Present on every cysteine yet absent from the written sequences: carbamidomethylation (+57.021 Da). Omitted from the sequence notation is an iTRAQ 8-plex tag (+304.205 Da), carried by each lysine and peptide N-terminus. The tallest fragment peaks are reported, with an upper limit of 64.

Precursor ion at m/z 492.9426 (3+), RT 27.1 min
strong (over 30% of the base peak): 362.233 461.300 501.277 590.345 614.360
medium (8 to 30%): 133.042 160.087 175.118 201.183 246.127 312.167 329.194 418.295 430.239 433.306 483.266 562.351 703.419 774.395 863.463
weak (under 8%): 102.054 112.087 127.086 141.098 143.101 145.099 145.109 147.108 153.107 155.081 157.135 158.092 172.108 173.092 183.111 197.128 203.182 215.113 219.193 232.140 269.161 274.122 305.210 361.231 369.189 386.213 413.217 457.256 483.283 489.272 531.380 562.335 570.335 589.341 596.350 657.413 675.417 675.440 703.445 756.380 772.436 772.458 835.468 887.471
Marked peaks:
102.054: immonium E
112.087: immonium R-NH3
127.086: int(PG-CO)
133.042: immonium C(cam)
145.099: int(AT-CO)
155.081: int(PG)
158.092: y1-NH3
173.092: int(AT)
175.118: y1
215.113: y2-NH3
232.140: y2
246.127: int(IC-CO)
274.122: int(IC)
305.210: cleaved tag
312.167: y3-NH3
329.194: y3
362.233: b1
413.217: y4-NH3
430.239: y4
433.306: a2
461.300: b2
483.266: y5-H2O
501.277: y5
562.351: a3
590.345: b3
596.350: y6-H2O
614.360: y6
703.419: b4
756.380: y7-H2O
774.395: y7
835.468: a5
863.463: b5
887.471: y8
Candidate sequences: {"GVEICIATPGR": 0.99}
Modified residues: only the fixed ones
Chemical formula: C56[13C]7H109N18[15N]O19S
Calculated monoisotopic mass: 1475.8073 Da
Precursor error: -0.9 ppm
Matched intensity: 79%
Neutral mass: 1475.806 Da
Residues the ladder does not order: none

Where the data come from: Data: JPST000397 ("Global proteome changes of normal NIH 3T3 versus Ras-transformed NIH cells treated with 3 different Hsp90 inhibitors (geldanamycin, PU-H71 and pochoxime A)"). organism=Mus musculus. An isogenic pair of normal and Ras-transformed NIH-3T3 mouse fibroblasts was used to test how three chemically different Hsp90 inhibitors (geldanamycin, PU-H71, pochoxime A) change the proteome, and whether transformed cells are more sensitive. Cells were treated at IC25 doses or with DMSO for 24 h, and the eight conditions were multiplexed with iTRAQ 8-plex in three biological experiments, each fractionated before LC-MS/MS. Conditions of this sample: material: cultured fibroblast cells; time: 24 h treatment; medium: DMEM with 10% fetal bovine serum; mixed in run: normal NIH-3T3 and Ras-transformed NIH-3T3 cells treated with vehicle (DMSO), geldanamycin, PU-H71 or pochoxime A. The enzyme used for digestion was trypsin. MS/MS acquired on TripleTOF 5600.